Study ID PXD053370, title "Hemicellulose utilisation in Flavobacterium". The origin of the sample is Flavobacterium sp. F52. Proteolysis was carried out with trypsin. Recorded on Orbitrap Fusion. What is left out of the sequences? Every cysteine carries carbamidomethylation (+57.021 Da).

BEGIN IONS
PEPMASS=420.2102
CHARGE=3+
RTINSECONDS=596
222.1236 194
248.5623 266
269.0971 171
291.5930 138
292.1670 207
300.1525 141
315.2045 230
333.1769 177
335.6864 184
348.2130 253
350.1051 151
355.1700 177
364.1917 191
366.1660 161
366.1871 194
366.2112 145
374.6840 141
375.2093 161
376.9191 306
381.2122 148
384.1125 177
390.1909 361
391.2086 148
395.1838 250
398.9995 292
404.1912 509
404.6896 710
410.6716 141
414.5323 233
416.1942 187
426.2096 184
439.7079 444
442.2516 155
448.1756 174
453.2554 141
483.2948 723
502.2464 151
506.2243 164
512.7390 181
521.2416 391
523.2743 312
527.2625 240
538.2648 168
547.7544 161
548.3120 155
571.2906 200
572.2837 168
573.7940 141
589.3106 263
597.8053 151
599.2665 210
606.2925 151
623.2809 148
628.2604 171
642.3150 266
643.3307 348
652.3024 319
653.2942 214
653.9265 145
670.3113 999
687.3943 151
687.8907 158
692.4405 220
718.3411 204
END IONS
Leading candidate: RPEESAHAYAK - secure, 98%
Elemental formula: C54H83N17O18
Theoretical neutral mass: 1257.6102 Da
Share of listed intensity explained: 34%
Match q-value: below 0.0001
Residues the ladder does not order: R1-S5, A10-K11
Matched peaks: 364.1917 is y3-NH3 | 381.2122 is y3 | 395.1838 is b7-H2O^2+ | 404.1912 is b7^2+ | 414.5323 is precursor-NH3^3+ | 439.7079 is b8^2+ | 521.2416 is b9^2+ | 547.7544 is b10-H2O^2+ | 572.2837 is y5-NH3 | 589.3106 is y5 | 599.2665 is b5 | 642.3150 is a6 | 643.3307 is y6-NH3 | 652.3024 is b6-H2O | 653.2942 is b6-NH3 | 670.3113 is b6